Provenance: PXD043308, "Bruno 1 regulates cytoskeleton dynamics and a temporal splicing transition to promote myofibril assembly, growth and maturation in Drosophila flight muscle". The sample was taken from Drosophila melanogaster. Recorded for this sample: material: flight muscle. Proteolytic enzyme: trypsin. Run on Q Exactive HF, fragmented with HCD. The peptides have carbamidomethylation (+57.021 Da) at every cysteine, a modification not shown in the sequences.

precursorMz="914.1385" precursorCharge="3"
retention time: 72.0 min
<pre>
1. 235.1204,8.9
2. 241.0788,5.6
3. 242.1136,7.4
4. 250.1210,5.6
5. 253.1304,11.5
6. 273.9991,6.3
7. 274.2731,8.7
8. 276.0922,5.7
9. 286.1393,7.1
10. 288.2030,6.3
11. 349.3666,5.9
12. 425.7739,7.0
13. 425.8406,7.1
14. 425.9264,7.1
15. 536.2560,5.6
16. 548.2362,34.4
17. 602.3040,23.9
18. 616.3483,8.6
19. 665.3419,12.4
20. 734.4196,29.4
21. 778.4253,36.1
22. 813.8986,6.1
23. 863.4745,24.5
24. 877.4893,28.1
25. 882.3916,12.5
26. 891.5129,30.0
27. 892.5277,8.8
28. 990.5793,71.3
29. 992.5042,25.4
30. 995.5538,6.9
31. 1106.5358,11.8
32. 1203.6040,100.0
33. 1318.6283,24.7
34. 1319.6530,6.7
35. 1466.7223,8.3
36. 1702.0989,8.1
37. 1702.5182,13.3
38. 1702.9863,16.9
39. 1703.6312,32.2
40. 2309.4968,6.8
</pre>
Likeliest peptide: LPPGHYLIVPSTFDPNEEGEFIIR (fairly high)
PTMs: none; Elemental formula: C128H190N30O37; Monoisotopic mass: 2739.3908 Da; Share of listed intensity explained: 58%; Backbone bonds with an ion: 9 of 23; Neutral mass: 2739.394 Da; Stretches of unproven order: L1-Y6, P10-F13, P15-N16, G19-I22, I23-R24
Peak annotations:
- y10, 1203.60
- b9, 990.58
- b7, 778.43
- PSTFD internal, 548.24
- b8, 891.51
- y6, 734.42
- y8, 992.50
- y11, 1318.63
- y10^2+, 602.30
- b6, 665.34
- PST internal, 286.14
- y2, 288.20